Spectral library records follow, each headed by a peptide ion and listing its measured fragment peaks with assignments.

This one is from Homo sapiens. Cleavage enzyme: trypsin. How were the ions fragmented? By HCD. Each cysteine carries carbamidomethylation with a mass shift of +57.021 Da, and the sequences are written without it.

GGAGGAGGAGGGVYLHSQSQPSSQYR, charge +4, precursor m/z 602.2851
186.088 = 8% "b3"
198.088 = 5% "int. SQ-H2O"
215.114 = 3% "a4"
216.098 = 4% "int. SQ"
235.144 = 3%
243.109 = 6% "b4"
255.109 = 3%
265.107 = 4%
269.125 = 5%
272.135 = 3% "a5"
283.118 = 14%
285.133 = 18%
300.130 = 7% "b5"
301.128 = 12%
307.138 = 3%
326.146 = 5%
335.649 = 3%
338.182 = 3% "y2"
343.173 = 8% "a6"
353.157 = 11% "b6-H2O"
369.183 = 29% "y6++"
371.168 = 9% "b6"
410.179 = 7% "b7-H2O"
414.214 = 3% "int. YLH"
428.189 = 3% "b7"
466.241 = 5% "y3"
467.200 = 9% "b8-H2O"
485.210 = 5% "b8"
538.237 = 9% "b9-H2O"
553.273 = 22% "y4"
556.248 = 3% "b9"
568.248 = 3%
595.257 = 4% "b10-H2O"
629.305 = 3%
640.305 = 23% "y5"
652.280 = 3% "b11-H2O"
652.802 = 4% "y11++"
698.326 = 4%
709.301 = 10% "b12-H2O"
719.347 = 7% "y6-H2O"
727.312 = 11% "b12"
727.842 = 3% "b18++"
733.363 = 5%
737.358 = 100% "y6"
753.346 = 3%
762.354 = 5% "b19-H2O++"
770.868 = 3%
771.358 = 5% "b19++"
782.365 = 5% "y13-NH3++"
790.876 = 9% "y13++"
808.369 = 4% "b13-H2O"
826.382 = 9% "b13"
844.395 = 4%
869.424 = 4%
888.926 = 4% "y16-NH3++"
897.932 = 4%
899.437 = 3%
917.434 = 5% "y17-NH3++"
925.943 = 6% "y17++"
952.451 = 3% "y8"
968.454 = 3%
1114.530 = 4%
1150.511 = 3% "y10-NH3"
1167.541 = 6% "y10"
Conf.: 0.99

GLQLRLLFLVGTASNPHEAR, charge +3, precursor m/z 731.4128
110.071 = 3% "imm. H"
120.081 = 25% "imm. F"
143.118 = 7% "a2"
155.081 = 5%
158.092 = 3% "y1-NH3"
175.119 = 16% "y1"
185.165 = 6% "int. LV-CO"
199.180 = 8% "int. LL-CO"
212.102 = 8% "int. NP"
213.159 = 5% "int. LV"
227.175 = 7% "int. LL"
233.164 = 13% "int. LF-CO"
235.118 = 12% "int. PH"
240.134 = 6%
246.155 = 44% "y2"
256.631 = 11% "y4++"
261.159 = 10% "int. LF"
305.157 = 17% "y5++"
374.242 = 6% "int. LLF"
375.200 = 19% "y3"
383.769 = 7%
405.697 = 5% "y7++"
457.302 = 14%
471.299 = 9% "b8++"
477.240 = 17%
512.255 = 17% "y4"
513.846 = 7%
520.245 = 8% "y10++"
527.840 = 7% "b9++"
528.350 = 8%
561.273 = 5% "y11-NH3++"
568.354 = 17% "b5"
576.310 = 8%
592.286 = 8% "y5-NH3"
609.309 = 100% "y5"
643.772 = 5%
681.440 = 14% "b6"
689.389 = 13%
715.425 = 5%
723.351 = 30% "y6"
766.534 = 8%
788.455 = 10%
794.375 = 3%
794.522 = 32% "b7"
810.383 = 63% "y7"
828.509 = 12%
881.421 = 35% "y8"
901.531 = 5%
907.605 = 4%
913.597 = 12% "a8"
941.590 = 89% "b8"
982.469 = 26% "y9"
1019.380 = 5%
1021.483 = 19% "y10-H2O"
1022.472 = 12% "y10-NH3"
1026.678 = 21% "a9"
1039.488 = 88% "y10"
1054.675 = 84% "b9"
1120.547 = 5% "y11-H2O"
1121.536 = 3% "y11-NH3"
1125.751 = 11% "a10"
1138.549 = 18% "y11"
1153.746 = 22% "b10"
1210.771 = 10% "b11"
Conf.: 0.99

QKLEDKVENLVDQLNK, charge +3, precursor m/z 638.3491
101.071 = 9% "a1"
102.055 = 10% "imm. E"
111.911 = 5%
120.938 = 6%
129.102 = 73% "y1-H2O"
147.112 = 15% "y1"
173.127 = 6%
180.409 = 5%
239.150 = 20% "b2-H2O"
240.134 = 34% "b2-NH3"
253.093 = 11%
255.143 = 6%
261.155 = 19% "y2"
267.477 = 6%
303.347 = 5%
315.249 = 6%
319.455 = 5%
343.157 = 8%
357.184 = 7%
374.240 = 8% "y3"
381.539 = 7%
398.730 = 10%
502.301 = 10% "y4"
515.023 = 6%
525.760 = 10%
527.253 = 6%
576.816 = 16%
581.820 = 7%
585.333 = 12%
590.321 = 15% "b10-H2O++"
617.323 = 46% "y5"
620.276 = 7%
626.674 = 15%
628.812 = 9%
632.346 = 65% "prec-H2O+++"
632.676 = 100% "prec-NH3+++"
697.360 = 12% "b12-H2O++"
707.889 = 7% "y12++"
708.389 = 8% "y12++ isotope"
714.375 = 9%
716.390 = 51% "y6"
717.130 = 6%
740.935 = 7%
772.899 = 7%
781.382 = 8%
824.481 = 8%
828.946 = 44% "y14++"
893.474 = 11%
917.847 = 6%
927.513 = 15%
928.495 = 14%
943.506 = 26% "y8"
1019.853 = 6%
1072.563 = 24% "y9"
1274.960 = 7%
1518.696 = 7%
1526.269 = 6%
1537.793 = 6%
1698.484 = 7%
Conf.: 0.99